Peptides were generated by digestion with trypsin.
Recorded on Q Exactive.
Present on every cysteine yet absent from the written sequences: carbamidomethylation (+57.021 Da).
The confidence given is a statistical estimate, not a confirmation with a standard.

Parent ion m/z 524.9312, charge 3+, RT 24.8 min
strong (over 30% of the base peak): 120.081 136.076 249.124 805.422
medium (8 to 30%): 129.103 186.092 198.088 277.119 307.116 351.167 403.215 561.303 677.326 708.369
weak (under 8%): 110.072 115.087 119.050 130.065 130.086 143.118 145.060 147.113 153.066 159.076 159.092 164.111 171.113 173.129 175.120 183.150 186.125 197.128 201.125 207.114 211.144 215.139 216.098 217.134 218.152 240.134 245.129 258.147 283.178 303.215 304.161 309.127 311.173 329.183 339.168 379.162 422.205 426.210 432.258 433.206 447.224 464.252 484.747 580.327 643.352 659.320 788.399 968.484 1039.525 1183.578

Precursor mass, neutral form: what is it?
1571.772 Da, obtained as 3 × (m/z − 1.00728).

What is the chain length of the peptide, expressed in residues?
A total of 13 residues.

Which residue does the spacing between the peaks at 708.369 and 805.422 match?
The spacing comes out at 97.053. That corresponds to proline (P), residue mass 97.053.

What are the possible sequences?
FEIGSAYPFEERK 0.99

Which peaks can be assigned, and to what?
- 120.081: immonium F
- 129.103: y1-H2O
- 130.086: y1-NH3
- 136.076: immonium Y
- 143.118: internal IG-CO
- 145.060: internal GS
- 147.113: y1
- 159.076: internal SA
- 171.113: internal IG
- 198.088: internal GSA-H2O
- 216.098: internal GSA
- 217.134: internal PF-CO
- 240.134: internal IGS-H2O
- 245.129: internal PF
- 249.124: a2
- 258.147: internal IGS
- 277.119: b2
- 303.215: y2
- 329.183: internal IGSA
- 379.162: internal GSAY
- 403.215: y6++
- 432.258: y3
- 447.224: b4
- 484.747: y7++
- 561.303: y4
- 659.320: internal PFEER
- 708.369: y5
- 788.399: y6-NH3
- 805.422: y6
- 968.484: y7
- 1039.525: y8
- 1183.578: y10